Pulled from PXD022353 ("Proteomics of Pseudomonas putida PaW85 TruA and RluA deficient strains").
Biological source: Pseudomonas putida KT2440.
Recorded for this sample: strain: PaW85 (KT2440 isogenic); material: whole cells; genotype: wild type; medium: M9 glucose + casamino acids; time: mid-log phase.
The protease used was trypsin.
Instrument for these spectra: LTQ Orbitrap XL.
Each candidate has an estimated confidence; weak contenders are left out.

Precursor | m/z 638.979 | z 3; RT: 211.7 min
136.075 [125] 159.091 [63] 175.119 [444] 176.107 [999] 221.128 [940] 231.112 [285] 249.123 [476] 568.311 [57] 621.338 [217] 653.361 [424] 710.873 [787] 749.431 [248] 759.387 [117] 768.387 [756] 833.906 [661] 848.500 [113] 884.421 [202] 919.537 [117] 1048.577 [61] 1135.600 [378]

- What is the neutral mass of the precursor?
  M = (m/z − 1.00728) × 3 = 1913.915 Da.

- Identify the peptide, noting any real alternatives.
  #1 FTMDDGLSEAVKEAFVR 99%

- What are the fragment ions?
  {"221.128": "a(2)+", "710.873": "y(13)++", "768.387": "y(14)++", "833.906": "y(15)++", "249.123": "b(2)+", "175.119": "y(1)+", "653.361": "y(12)++", "1135.600": "y(10)+", "231.112": "b(2)-H2O+", "749.431": "y(6)+", "621.338": "y(5)+", "884.421": "y(16)++", "759.387": "y(14)-H2O++", "919.537": "y(8)+", "848.500": "y(7)+", "1048.577": "y(9)+", "568.311": "y(10)++"}